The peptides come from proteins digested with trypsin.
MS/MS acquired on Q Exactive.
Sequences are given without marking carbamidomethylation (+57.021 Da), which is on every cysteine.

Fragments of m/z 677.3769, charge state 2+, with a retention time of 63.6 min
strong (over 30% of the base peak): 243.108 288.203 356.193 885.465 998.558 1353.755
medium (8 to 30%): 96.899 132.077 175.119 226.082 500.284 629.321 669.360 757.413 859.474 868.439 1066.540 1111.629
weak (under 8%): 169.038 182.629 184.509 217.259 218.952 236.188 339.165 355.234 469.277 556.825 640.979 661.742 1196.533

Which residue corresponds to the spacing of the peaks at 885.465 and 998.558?
gap=113.093; residue=leucine or isoleucine (L/I); residue mass=113.084

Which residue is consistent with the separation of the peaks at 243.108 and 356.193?
The interval measures 113.085 and matches leucine or isoleucine (L/I), residue mass 113.084.

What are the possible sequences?
NQLLQKEPDLR (near certain, 99%)

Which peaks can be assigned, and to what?
y1 175.119
b2-NH3 226.082
b2 243.108
y2 288.203
b3-NH3 339.165
internal QLL 355.234
b3 356.193
b4 469.277
y4 500.284
y5 629.321
y6 757.413
y7-NH3 868.439
y7 885.465
y8 998.558
b9 1066.540
y9 1111.629

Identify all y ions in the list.
y1, y2, y4, y5, y6, y7, y8 and y9.

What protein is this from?
Secretogranin-2 (Scg2, P10362), residues 33 to 43.